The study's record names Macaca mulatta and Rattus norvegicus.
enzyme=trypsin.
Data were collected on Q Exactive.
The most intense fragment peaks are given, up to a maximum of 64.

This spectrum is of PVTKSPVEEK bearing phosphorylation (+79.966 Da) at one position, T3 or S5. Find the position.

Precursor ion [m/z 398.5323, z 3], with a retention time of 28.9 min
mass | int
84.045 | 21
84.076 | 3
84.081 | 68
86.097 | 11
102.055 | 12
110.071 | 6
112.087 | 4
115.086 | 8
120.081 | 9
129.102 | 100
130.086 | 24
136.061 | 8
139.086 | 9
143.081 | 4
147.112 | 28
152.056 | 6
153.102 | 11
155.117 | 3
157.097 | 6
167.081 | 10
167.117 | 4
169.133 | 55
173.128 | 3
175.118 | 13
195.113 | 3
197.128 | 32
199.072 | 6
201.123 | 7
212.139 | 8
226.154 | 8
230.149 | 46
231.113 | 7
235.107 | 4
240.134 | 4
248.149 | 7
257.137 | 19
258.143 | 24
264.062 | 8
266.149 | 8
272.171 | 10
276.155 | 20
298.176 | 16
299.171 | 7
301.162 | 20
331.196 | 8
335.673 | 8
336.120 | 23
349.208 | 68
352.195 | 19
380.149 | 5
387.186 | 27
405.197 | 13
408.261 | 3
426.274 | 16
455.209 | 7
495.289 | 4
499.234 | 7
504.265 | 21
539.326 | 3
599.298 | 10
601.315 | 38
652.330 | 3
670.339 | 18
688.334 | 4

The site is S5, that is, PVTKS[Phospho]PVEEK. It is S5, and not T3, that fits b3 at 298.176 and b4 at 426.274.

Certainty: 99%
Peak labels:
147.112	y1
276.155	y2
405.197	y3
504.265	y4
601.315	y5
301.162	y5^2
499.234	y8^2
197.128	b2
298.176	b3
426.274	b4
129.102	y1-H2O
130.086	y1-NH3
258.143	y2-H2O
387.186	y3-H2O
670.339	y6-H3PO4
335.673	y6-H3PO4^2
408.261	b4-H2O
495.289	b5-H3PO4
248.149	b5-H3PO4^2
169.133	a2
455.209	int(PVEE)
84.045	immonium E-H2O
84.081	immonium K-NH3
102.055	immonium E